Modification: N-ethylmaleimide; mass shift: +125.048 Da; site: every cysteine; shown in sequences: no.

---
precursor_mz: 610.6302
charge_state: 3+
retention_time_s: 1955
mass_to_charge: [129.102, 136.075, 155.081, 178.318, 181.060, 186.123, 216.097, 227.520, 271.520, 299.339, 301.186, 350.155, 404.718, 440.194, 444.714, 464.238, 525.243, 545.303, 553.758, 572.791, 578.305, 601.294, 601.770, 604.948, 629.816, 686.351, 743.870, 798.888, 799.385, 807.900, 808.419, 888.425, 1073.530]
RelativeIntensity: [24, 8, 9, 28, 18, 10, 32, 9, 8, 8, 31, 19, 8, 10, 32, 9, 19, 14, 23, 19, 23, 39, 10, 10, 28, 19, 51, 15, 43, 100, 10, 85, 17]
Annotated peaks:
y4	545.303
y7 +PMD	888.425
y7^2+	444.714
y9 +GK	1073.530
y10^2+ +A	572.791
y11^2+ +N	629.816
y12^2+ +I	686.351
y13^2+ +D	743.870
y14^2+ +Q	807.900
b2 +SQ	216.097
y14-H2O^2+	798.888
y14-NH3^2+	799.385
precursor-NH3^3+	604.948
internal GK	186.123
Plausible peptides:
1) SQQDINAGKPMDEQIR (confidence 99%)
PTMs: none | Elemental formula: C74H124N24O28S | Precursor error: -2.7 ppm | Explained intensity: 60%

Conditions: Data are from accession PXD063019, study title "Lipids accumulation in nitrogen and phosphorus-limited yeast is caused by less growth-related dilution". The study's record names Yarrowia lipolytica and Rhodotorula toruloides. Conditions of this sample: strain: IFO0880; material: cells; method: label-free data-dependent acquisition, Orbitrap Fusion Lumos. Proteolysis was carried out with trypsin. Fragmentation was carried out by HCD.